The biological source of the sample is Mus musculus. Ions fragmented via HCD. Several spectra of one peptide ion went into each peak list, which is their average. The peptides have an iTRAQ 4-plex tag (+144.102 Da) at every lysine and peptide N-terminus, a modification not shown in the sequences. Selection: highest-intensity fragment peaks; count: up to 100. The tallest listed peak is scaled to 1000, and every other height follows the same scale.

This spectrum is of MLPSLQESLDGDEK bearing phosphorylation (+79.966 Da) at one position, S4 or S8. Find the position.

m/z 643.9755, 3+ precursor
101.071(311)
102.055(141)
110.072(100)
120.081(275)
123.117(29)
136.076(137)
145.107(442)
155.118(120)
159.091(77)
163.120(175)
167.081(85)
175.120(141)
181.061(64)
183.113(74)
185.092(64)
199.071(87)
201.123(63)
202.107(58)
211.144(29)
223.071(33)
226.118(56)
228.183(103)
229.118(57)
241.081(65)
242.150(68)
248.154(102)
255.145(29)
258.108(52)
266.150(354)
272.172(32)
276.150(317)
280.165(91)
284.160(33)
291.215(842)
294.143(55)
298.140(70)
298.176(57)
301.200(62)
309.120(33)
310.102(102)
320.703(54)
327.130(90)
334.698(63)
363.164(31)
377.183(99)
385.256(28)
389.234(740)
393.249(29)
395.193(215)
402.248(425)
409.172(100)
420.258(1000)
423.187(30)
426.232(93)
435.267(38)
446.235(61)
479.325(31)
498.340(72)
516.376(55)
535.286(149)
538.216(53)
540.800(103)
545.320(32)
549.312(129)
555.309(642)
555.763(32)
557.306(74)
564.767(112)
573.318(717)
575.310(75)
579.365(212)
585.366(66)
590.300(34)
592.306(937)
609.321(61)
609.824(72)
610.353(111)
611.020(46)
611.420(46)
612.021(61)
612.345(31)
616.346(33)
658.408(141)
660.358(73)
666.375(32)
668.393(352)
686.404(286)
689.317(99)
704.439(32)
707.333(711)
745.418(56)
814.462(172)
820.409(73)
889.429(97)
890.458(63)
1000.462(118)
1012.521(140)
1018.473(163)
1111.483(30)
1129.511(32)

Take b4 at 573.318, b5 at 686.404 and b6 at 814.462: this evidence fits S8 and not S4. With the modification at S8, the peptide reads MLPSLQES(ph)LDGDEK.

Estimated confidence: very strong, 99%
Explained peaks: 101.071 imm. Q, 102.055 imm. E, 145.107 tag ion, 167.081 internal-PS-H2O, 183.113 internal-SL-H2O, 185.092 internal-PS, 201.123 internal-SL, 211.144 internal-LP, 229.118 internal-LD, 242.150 internal-LQ, 248.154 a1, 258.108 internal-QE, 276.150 b1, 280.165 internal-LPS-H2O, 291.215 y1, 298.176 internal-LPS, 389.234 b2, 402.248 y2-H2O, 420.258 y2, 426.232 internal-PSLQ, 535.286 y3, 545.320 a4, 555.309 b4-H2O, 573.318 b4, 592.306 y4, 658.408 a5, 668.393 b5-H2O, 686.404 b5, 689.317 y5-H2O, 707.333 y5, 814.462 b6, 820.409 y6, 1012.521 b8-H3PO4, 1018.473 y8-H3PO4